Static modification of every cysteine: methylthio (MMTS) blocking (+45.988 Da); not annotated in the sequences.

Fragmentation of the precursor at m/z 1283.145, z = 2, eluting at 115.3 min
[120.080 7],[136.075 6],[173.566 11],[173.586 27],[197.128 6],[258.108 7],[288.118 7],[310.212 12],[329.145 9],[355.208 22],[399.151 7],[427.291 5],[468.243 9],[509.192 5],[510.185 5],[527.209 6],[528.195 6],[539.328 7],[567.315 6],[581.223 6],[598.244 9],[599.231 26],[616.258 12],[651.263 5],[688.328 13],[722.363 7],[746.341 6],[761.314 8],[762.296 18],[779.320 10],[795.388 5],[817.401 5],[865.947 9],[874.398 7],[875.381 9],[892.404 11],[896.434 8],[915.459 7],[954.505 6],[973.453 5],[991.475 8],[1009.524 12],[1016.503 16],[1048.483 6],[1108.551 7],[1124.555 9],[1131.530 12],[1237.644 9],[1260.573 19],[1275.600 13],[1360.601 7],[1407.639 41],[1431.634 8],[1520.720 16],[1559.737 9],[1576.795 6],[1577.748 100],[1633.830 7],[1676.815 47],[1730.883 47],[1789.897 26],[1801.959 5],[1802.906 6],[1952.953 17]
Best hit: LTLVCSTAPGPLELDLTGDLESFK
Confidence in the match: 0.90
Next best: n/a
Monoisotopic mass: 2564.2754 Da
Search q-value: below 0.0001
Protein: Rho GDP-dissociation inhibitor 1 (Arhgdia, Q99PT1)
Location: 75-98
Protein's organism: Mus musculus
Stretches of unproven order: L1-V4, C5-A8, P11-E13, G18-K24
Ion assignments:
- y7, 795.388
- y8, 896.434
- y9, 1009.524
- y10, 1124.555
- y11, 1237.644
- y14, 1576.795
- y15, 1633.830
- y16, 1730.883
- y16++, 865.947
- b4, 427.291
- b2-H2O, 197.128
- b3-H2O, 310.212
- b8-H2O, 817.401
- imm. F, 120.080

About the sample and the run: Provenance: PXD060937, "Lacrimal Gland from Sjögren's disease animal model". The analysed material came from Mus musculus. Recorded for this sample: material: lacrimal gland; strain: NOR/LtJ (NOD-derived); health: Sjögren's disease model (dry eye); time: 38 weeks of age; extract: urea lysate, S-Trap tryptic digest. The digesting enzyme was trypsin. The instrument in this experiment was Orbitrap Fusion ETD; ions were fragmented by HCD.